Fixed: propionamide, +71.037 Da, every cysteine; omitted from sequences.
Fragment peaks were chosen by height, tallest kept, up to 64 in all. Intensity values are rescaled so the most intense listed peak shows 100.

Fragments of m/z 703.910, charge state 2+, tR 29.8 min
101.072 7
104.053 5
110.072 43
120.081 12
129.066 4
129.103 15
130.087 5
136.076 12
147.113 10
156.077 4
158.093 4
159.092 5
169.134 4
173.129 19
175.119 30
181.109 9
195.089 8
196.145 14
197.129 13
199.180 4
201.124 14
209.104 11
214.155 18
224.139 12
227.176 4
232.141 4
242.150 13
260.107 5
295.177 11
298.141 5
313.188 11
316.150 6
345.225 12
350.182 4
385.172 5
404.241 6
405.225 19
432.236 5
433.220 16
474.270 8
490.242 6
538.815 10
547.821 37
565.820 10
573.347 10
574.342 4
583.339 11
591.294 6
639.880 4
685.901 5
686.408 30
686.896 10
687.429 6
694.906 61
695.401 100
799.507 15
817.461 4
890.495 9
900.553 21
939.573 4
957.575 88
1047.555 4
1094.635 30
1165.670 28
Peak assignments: y1 (175.12), y3 (345.23), y4 (474.27), y7 (799.51), y8 (900.55), y9 (957.58), y10 (1094.64), y10++ (547.82), y11 (1165.67), y11++ (583.34), y12++ (639.88), b2 (242.15), b3 (313.19), y1-NH3 (158.09), y10-H2O++ (538.82), b2-H2O (224.14), b3-H2O (295.18), b4-H2O (432.24), b4-NH3 (433.22), b5-NH3 (490.24), b6-NH3 (591.29), b8-NH3 (817.46), a1 (101.07), a2 (214.16), precursor-H2O++ (694.91), precursor-NH3++ (695.40), int. AH-CO (181.11), int. HG (195.09), int. LL-CO (199.18), int. AH (209.10), int. LL (227.18), Imm-H (110.07)
Interpretation: QLAHGTLLVEAVR - firm, 99%
Chemical formula: C62H107N19O18; Matched intensity: 70%; Bond coverage: 9 of 12; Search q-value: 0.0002; Observed mass: 1405.805 Da; Order not fixed by the main ion series: L7-V9, A11-V12

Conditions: The digest was prepared with trypsin. MS instrument: Q Exactive.